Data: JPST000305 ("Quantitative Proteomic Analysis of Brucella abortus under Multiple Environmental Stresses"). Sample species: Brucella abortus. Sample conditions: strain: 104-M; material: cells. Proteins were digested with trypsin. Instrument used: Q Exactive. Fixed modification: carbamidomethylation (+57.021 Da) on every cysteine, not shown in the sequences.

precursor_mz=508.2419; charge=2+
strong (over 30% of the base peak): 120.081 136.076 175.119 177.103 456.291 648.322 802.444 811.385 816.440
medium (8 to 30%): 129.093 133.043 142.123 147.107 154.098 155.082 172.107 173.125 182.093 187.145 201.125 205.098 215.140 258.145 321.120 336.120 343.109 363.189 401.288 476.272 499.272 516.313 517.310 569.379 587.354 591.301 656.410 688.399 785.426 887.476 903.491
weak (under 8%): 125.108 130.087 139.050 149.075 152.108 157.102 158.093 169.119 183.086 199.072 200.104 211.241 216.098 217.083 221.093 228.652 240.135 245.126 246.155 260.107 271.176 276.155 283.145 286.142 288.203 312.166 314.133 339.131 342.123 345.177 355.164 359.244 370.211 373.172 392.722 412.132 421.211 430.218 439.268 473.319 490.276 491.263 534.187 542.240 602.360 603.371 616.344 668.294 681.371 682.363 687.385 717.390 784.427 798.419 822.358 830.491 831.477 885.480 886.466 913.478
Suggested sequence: GFYGDISEK, 0.99
Theoretical neutral mass: 1014.4658 Da; Precursor error: +3.4 ppm; Intensity explained: 45%; Cleavages seen: 6 of 8; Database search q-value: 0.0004; Protein: Small ribosomal subunit protein uS4 (rpsD, Q57DS5); Position in protein: 60-68; Species: Brucella abortus; Neutral mass: 1014.469 Da
Annotated peaks:
- a2, 177.103
- Imm-F, 120.081
- Imm-Y, 136.076
- y6, 648.322
- y7, 811.385
- y3, 363.189
- y4, 476.272
- internal-YGD, 336.120
- y5, 591.301
- b2, 205.098
- y2-H2O, 258.145
- internal-IS, 201.125
- y2, 276.155
- y1-NH3, 130.087
- internal-GDIS, 373.172
- internal-SE, 217.083
- internal-YG, 221.093
- internal-GDI, 286.142
- y3-H2O, 345.177
- internal-SE-H2O, 199.072
Further peaks fit a co-eluting peptide: QACSLPALR, charge 2, m/z 508.27; its peaks: y1 175.119, b2 200.104, y2 288.203, y4 456.291, y5 569.379, y6 656.410, y7 816.440, y8 887.476